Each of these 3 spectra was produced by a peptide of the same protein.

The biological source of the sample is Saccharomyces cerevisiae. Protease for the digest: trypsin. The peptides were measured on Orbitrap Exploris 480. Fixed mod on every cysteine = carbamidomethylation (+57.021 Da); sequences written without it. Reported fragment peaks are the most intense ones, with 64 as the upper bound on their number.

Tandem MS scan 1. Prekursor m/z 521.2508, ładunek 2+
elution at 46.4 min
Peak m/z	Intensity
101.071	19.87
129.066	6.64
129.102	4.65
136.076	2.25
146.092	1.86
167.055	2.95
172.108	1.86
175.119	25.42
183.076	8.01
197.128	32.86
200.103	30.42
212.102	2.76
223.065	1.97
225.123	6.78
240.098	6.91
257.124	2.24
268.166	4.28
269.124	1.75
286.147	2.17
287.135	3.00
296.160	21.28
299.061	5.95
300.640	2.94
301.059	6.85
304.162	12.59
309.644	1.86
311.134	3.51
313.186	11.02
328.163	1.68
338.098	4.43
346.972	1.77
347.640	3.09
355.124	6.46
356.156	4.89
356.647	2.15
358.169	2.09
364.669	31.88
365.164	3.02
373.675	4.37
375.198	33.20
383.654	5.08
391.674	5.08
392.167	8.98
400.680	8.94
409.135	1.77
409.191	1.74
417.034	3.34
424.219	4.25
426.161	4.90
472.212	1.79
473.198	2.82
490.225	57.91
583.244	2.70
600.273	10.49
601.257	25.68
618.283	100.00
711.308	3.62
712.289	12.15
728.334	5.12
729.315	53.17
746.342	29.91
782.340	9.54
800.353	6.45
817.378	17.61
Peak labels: 101.071 [imm Q] | 172.108 [internal AQ-CO] | 175.119 [y1] | 197.128 [a2] | 200.103 [internal AQ] | 225.123 [b2] | 257.124 [internal QQ] | 268.166 [a3] | 287.135 [y2-NH3] | 296.160 [b3] | 300.640 [y5-H2O 2+] | 304.162 [y2] | 309.644 [y5 2+] | 313.186 [internal IAQ] | 328.163 [internal AQQ] | 358.169 [y3-NH3] | 364.669 [y6-H2O 2+] | 365.164 [y6-NH3 2+] | 373.675 [y6 2+] | 375.198 [y3] | 400.680 [y7-NH3 2+] | 409.191 [y7 2+] | 424.219 [b4] | 472.212 [y4-H2O] | 473.198 [y4-NH3] | 490.225 [y4] | 600.273 [y5-H2O] | 601.257 [y5-NH3] | 618.283 [y5] | 728.334 [y6-H2O] | 729.315 [y6-NH3] | 746.342 [y6] | 800.353 [y7-NH3] | 817.378 [y7]
Call: [Gln->pyro-Glu]-QIAQQDAER 0.99

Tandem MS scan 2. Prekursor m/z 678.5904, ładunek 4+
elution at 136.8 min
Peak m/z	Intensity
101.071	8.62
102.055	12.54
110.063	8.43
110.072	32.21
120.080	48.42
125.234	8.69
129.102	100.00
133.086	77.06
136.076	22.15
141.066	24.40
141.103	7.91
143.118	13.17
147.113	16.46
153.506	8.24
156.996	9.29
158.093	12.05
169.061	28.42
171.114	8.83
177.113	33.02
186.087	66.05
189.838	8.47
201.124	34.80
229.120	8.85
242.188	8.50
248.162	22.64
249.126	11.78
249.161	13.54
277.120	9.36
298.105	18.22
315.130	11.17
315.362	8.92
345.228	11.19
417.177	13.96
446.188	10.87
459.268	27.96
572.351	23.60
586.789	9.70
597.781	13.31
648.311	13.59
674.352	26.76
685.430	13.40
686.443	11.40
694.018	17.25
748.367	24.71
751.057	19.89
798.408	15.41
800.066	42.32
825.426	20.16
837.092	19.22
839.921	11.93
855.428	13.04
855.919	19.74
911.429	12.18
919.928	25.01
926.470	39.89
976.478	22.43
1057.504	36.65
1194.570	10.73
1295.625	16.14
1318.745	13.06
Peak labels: 102.055 [imm E] | 110.072 [imm H] | 120.080 [imm F] | 129.102 [y1-H2O] | 143.118 [internal GI-CO] | 147.113 [y1] | 158.093 [a2] | 169.061 [b2-NH3] | 171.114 [internal GI] | 186.087 [b2] | 201.124 [internal SI] | 242.188 [internal IK] | 248.162 [y2] | 249.126 [internal TF] | 277.120 [internal EF] | 298.105 [b3-NH3] | 315.130 [b3] | 597.781 [y10 2+] | 648.311 [y11 2+] | 694.018 [y18 3+] | 748.367 [y13 2+] | 825.426 [y7] | 855.428 [y15 2+] | 911.429 [y16-NH3 2+] | 919.928 [y16 2+] | 926.470 [y8] | 976.478 [y17 2+] | 1057.504 [y9] | 1194.570 [y10] | 1295.625 [y11]
Call: ANEFGIKLEDVSITHMTFGPEFTK 0.99

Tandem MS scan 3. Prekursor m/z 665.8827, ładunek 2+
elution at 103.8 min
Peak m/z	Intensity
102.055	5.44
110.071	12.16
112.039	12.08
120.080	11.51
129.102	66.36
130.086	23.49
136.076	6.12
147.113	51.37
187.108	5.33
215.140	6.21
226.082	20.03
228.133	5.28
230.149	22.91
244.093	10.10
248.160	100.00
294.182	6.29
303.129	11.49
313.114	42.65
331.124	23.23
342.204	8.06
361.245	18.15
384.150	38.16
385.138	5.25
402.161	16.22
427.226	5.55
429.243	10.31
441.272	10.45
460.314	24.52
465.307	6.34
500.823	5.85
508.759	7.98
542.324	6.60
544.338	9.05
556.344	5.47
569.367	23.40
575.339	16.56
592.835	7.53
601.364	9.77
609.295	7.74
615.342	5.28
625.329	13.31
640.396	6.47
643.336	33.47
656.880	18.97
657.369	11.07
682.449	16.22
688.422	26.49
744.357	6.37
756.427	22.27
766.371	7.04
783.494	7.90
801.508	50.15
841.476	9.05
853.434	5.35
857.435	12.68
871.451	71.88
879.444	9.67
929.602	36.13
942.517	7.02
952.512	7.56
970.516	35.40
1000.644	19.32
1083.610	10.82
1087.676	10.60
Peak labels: 102.055 [a1] | 129.102 [y1-H2O] | 130.086 [y1-NH3] | 147.113 [y1] | 215.140 [internal IT] | 226.082 [b2-H2O] | 230.149 [y2-H2O] | 244.093 [b2] | 248.160 [y2] | 303.129 [a3] | 313.114 [b3-H2O] | 331.124 [b3] | 342.204 [internal LID] | 361.245 [y3] | 384.150 [b4-H2O] | 385.138 [b4-NH3] | 402.161 [b4] | 427.226 [b8-H2O 2+] | 441.272 [internal LIDV] | 460.314 [y4] | 465.307 [y8 2+] | 500.823 [y9 2+] | 544.338 [y10 2+] | 575.339 [y5] | 592.835 [b11 2+] | 601.364 [y11 2+] | 615.342 [a6] | 625.329 [b6-H2O] | 643.336 [b6] | 656.880 [prec-H2O 2+] | 657.369 [prec-NH3 2+] | 688.422 [y6] | 756.427 [b7] | 783.494 [y7-H2O] | 801.508 [y7] | 853.434 [b8-H2O] | 871.451 [b8] | 929.602 [y8] | 952.512 [b9-H2O] | 970.516 [b9] | 1000.644 [y9] | 1083.610 [b10] | 1087.676 [y10]
Call: [Acetyl]-SNSAKLIDVITK 0.99

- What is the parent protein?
  Prohibitin-1 (PHB1, P40961).

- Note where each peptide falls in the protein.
  SNSAKLIDVITK (2-13), ANEFGIKLEDVSITHMTFGPEFTK (160-183), QIAQQDAER (189-197).

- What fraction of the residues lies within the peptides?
  45 out of 287 residues (16%).